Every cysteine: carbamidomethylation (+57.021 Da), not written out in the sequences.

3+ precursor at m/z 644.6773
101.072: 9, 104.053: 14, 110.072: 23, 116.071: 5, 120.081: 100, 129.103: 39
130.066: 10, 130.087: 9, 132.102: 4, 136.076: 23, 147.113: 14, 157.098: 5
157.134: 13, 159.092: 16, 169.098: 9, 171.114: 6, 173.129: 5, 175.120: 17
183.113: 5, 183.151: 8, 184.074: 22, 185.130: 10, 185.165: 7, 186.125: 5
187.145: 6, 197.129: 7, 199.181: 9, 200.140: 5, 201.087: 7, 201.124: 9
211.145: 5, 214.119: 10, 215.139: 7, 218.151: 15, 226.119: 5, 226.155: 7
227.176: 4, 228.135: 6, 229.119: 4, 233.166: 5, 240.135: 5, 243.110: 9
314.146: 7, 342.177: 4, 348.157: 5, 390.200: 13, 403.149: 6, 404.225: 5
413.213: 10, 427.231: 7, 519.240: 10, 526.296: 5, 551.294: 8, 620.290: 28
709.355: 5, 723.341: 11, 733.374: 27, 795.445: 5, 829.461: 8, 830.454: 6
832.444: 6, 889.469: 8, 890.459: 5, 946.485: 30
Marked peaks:
y1: 147.11
y2: 218.15
y4: 390.20
y5: 519.24
y6: 620.29
y7: 733.37
y8: 832.44
y9: 889.47
y10: 946.49
b2: 214.12
b3: 342.18
b4: 413.21
b5: 526.30
y1-18: 129.10
y1-17: 130.09
y2-18: 200.14
y2-17: 201.12
b7-17: 709.36
a2: 186.13
GV internal: 157.10
AI-28 internal: 157.13
LG internal: 171.11
AI internal: 185.13
LT-28 internal: 187.15
LT-18 internal: 197.13
AE internal: 201.09
LT internal: 215.14
LGG internal: 228.14
NQ internal: 243.11
NQA internal: 314.15
AEF internal: 348.16
TEGD internal: 403.15
NQAI internal: 427.23
Imm-Q: 101.07
Imm-F: 120.08
Putative peptide: VNQAIAEFLGGVLTEGDAK (near certain, 99%)
Formula: C85H138N22O29 | Calculated monoisotopic mass: 1931.0000 Da | Precursor mass error: +5.2 ppm | Explained intensity: 64% | Bond coverage: 13 of 18 | From protein: Epoxide hydrolase (NCU00350, Q7RZL5) | Taxon: Neurospora crassa | Order not fixed by the main ion series: V1-N2, A6-L9, G16-D17

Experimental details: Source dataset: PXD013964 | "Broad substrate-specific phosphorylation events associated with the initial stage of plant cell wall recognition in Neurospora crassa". Sample from Neurospora crassa. The proteins were cleaved with trypsin. Instrument used: Q Exactive.